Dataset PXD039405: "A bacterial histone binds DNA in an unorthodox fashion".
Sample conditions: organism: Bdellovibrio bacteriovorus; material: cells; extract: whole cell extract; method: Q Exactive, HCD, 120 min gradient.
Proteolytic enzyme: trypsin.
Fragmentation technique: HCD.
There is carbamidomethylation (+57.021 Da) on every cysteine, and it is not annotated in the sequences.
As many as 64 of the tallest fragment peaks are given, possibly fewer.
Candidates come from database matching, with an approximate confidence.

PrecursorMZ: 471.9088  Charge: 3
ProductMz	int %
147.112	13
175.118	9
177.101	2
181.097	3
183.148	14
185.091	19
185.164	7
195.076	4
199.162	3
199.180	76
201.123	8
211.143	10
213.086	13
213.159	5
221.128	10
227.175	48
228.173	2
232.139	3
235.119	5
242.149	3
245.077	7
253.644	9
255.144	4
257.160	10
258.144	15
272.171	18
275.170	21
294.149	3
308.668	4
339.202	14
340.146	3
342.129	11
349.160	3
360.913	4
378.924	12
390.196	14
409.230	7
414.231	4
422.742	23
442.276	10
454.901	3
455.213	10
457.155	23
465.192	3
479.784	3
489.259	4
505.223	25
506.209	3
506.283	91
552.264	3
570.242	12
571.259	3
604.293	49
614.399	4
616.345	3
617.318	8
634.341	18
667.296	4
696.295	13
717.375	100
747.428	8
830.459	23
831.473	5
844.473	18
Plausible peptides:
  DPEDIPLQPHPR	0.99
Modified residues: none | Elemental formula: C62H96N18O20 | Theoretical neutral mass: 1412.7048 Da | Explained intensity: 38% | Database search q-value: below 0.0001 | Protein: TIGR03545 family protein (B9G79_04545, A0A1Z3N5Z5) | Residues: 349-360 | Protein's organism: Bdellovibrio bacteriovorus | Stretches of unproven order: D1-P2
Interpreted peaks: y1 175.12, a2 185.09, b2-18 195.08, b2 213.09, y4^2 253.64, y2-17 255.14, y2 272.17, int(PLQ) 339.20, b3 342.13, y3 409.23, y7-17^2 414.23, y7^2 422.74, int(PEDI) 455.21, b4 457.16, y4-17 489.26, y4 506.28, int(PEDIP) 552.26, b5 570.24, y5-17 617.32, y5 634.34, b6 667.30, y6 747.43, y7 844.47
Probably co-isolated: ILIVDDQK/2 at m/z 472.28, with y1 147.11, b2 227.18, y2 275.17, y3 390.20, y4 505.22, y5 604.29, y6 717.38, y7 830.46